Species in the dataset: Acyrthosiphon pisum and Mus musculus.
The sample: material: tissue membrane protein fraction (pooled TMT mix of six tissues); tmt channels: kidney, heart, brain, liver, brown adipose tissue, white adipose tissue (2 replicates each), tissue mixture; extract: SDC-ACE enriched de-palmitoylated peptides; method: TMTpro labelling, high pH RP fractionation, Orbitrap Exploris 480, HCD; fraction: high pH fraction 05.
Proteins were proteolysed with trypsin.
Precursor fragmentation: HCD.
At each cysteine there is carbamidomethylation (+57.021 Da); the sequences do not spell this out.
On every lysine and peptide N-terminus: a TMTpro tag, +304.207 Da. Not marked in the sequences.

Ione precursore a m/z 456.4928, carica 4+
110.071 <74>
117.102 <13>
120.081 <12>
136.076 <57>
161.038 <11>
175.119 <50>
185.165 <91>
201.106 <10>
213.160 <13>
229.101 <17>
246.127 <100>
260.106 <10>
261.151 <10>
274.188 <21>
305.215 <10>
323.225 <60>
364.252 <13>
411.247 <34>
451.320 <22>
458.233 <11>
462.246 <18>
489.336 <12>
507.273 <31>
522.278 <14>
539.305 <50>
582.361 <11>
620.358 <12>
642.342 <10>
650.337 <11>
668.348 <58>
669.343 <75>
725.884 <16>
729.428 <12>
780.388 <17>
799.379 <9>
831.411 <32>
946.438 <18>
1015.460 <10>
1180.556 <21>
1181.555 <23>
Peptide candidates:
* LVCISDYEQHVR	0.99
Molecular formula: C73[13C]7H128N20[15N]2O24S
Precursor error: +2.9 ppm
Bonds covered: 7 of 11
From protein: 2-Hydroxyacid oxidase 1 (Hao1, Q9WU19)
Protein's organism: Mus musculus
Neutral mass: 1821.942 Da
Peak annotations:
  110.07 imm. H
  668.35 y5+
  136.08 imm. Y
  175.12 y1+
  539.31 y4+
  411.25 y3+
  831.41 y6+
  274.19 y2+
  946.44 y7+
  522.28 y4-NH3+
  650.34 y5-H2O+
  1015.46 y8-H2O+
  305.22 tag ion